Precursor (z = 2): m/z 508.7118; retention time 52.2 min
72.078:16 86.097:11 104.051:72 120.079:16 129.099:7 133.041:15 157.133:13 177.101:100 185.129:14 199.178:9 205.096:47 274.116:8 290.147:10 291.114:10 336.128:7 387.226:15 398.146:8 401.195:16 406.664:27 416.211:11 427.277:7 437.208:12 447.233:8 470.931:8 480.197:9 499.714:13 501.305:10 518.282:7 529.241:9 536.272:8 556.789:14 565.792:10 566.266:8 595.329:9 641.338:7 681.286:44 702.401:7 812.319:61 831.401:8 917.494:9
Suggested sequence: GFMDEFRD (firm)
PTMs: none
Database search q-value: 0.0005
Source protein: alanine transaminase (L484_017993, W9RA79)
Annotation: 290.15 [y(2)], 437.21 [y(3)], 566.27 [y(4)], 681.29 [y(5)], 812.32 [y(6)], 406.66 [y(6)^2+], 480.20 [y(7)^2+], 205.10 [b(2)], 398.15 [y(6)-17^2+], 177.10 [a(2)], 499.71 [parent-18^2+], 104.05 [imm M], 120.08 [imm F]

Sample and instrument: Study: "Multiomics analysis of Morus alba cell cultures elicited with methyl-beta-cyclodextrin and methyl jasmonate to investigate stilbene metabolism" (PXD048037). The sample was obtained from Morus alba. Protease used: trypsin. Tandem mass spectra were obtained on 6550 iFunnel Q-TOF LC/MS by means of CID fragmentation.